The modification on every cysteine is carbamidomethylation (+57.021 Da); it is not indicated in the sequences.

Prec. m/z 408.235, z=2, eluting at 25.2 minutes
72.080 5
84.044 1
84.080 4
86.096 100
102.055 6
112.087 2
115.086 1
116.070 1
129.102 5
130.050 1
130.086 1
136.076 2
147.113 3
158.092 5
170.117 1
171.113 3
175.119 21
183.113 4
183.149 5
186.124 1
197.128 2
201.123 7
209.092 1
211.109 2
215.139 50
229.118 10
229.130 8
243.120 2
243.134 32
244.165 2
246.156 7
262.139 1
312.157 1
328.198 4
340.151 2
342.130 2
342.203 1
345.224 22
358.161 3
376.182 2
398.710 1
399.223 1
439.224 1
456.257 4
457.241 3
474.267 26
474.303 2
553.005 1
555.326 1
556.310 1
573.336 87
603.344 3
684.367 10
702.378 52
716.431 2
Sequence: IEVEVAR
Match probability: 0.99
Competing matches: none in contention
Mods: none
Elemental formula: C35H62N10O12
Bond coverage: 6 of 6
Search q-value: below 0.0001
Protein: Sec translocon accessory complex subunit YajC (yajC, A0A1P8JK14)
Protein positions: 80-86
Species: Prevotella intermedia
Neutral mass: 814.455 Da
What each peak is: V immonium at 72.080 | E-H2O immonium at 84.044 | L/I immonium at 86.096 | E immonium at 102.055 | R-NH3 immonium at 112.087 | y1-NH3 at 158.092 | internal VA at 171.113 | y1 at 175.119 | internal EV-CO at 201.123 | internal EV-H2O at 211.109 | a2 at 215.139 | internal EV at 229.118 | y2-NH3 at 229.130 | b2 at 243.134 | y2 at 246.156 | y3-NH3 at 328.198 | internal EVE-H2O at 340.151 | b3 at 342.203 | y3 at 345.224 | internal EVE at 358.161 | internal VEVA at 399.223 | y4-H2O at 456.257 | y4-NH3 at 457.241 | y4 at 474.267 | y5-H2O at 555.326 | y5-NH3 at 556.310 | y5 at 573.336 | y6-H2O at 684.367 | y6 at 702.378

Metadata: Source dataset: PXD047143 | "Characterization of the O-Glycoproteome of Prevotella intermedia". Species sampled: Prevotella intermedia ATCC 25611 = DSM 20706. Conditions of this sample: strain: ATCC 25611. enzyme=trypsin. Mass spectrometer used: Orbitrap Fusion Lumos.